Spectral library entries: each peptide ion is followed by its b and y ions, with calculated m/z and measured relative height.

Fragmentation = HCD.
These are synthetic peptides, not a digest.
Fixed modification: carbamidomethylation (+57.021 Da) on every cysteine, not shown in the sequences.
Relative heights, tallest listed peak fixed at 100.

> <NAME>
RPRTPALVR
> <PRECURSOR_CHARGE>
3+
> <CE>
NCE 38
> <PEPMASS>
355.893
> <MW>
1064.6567
      m/z      Int. Annotation
  175.119       100        y1
  205.635        19      b3²⁺
  254.161        23        b2
  256.159         2      b4²⁺
  274.187        21        y2
  278.184         6      y5²⁺
  340.204        20      b6²⁺
  387.271        36        y3
  396.746         7      b7²⁺
  446.280         5      b8²⁺
  455.285        33      y8²⁺
  458.309        45        y4
  555.361        48        y5
  656.409        11        y6
  679.400         3        b6
  792.484         2        b7
$$$$

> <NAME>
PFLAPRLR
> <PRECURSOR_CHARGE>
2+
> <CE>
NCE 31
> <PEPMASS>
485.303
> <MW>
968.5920
      m/z      Int. Annotation
  175.119        86        y1
  245.128       100        b2
  271.182         8      y4²⁺
  288.203         7        y2
  306.701         8      y5²⁺
  358.213        38        b3
  363.243        24      y6²⁺
  436.777        33      y7²⁺
  541.357        41        y4
  612.394        32        y5
  725.478        60        y6
$$$$

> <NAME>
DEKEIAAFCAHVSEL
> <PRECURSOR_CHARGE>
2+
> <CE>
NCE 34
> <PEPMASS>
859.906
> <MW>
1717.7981
      m/z      Int. Annotation
  132.102        14        y1
  245.077        20        b2
  348.177         6        y3
  373.172        25        b3
  502.214       100        b4
  584.304        38        y5
  615.298        33        b5
  636.788        13     b11²⁺
  655.341        13        y6
  686.322        40     b12²⁺
  815.372        12        y7
  962.440        14        y8
 1033.477        20        y9
 1104.514        28       y10
 1135.509        10       b10
 1217.598        14       y11
 1346.641         8       y12
$$$$

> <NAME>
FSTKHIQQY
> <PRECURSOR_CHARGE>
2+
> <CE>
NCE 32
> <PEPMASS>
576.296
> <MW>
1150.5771
      m/z      Int. Annotation
  182.081       100        y1
  235.108        38        b2
  310.140        48        y2
  421.730        41      b7²⁺
  438.198        15        y3
  459.246        10      y7²⁺
  485.759        36      b8²⁺
  502.762        28      y8²⁺
  601.309        43        b5
  688.341        32        y5
  714.393        83        b6
  816.436        15        y6
  842.452        73        b7
  917.484        37        y7
  970.510        10        b8
 1004.516        36        y8
$$$$

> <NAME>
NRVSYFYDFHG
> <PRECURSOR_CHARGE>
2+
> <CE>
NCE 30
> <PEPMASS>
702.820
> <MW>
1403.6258
      m/z      Int. Annotation
  213.098        80        y2
  271.151         6        b2
  360.167        36        y3
  370.220         2        b3
  457.252         3        b4
  475.194         7        y4
  523.241         4      b8²⁺
  620.315         7        b5
  638.257         5        y5
  665.304        16     b10²⁺
  767.383        14        b6
  785.325         2        y6
  930.447         8        b7
 1035.421         3        y8
 1045.474       100        b8
 1134.489         3        y9
 1192.542        60        b9
$$$$

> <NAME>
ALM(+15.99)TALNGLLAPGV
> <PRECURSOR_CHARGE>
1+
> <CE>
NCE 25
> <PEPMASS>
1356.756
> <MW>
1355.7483
      m/z      Int. Annotation
  272.160        11        y3
  433.212         7        b4
  504.249        19        b5
  617.333        20        b6
  731.376        14        b7
  788.397        30        b8
  901.481        71        b9
 1014.565        63       b10
 1085.602       100       b11
$$$$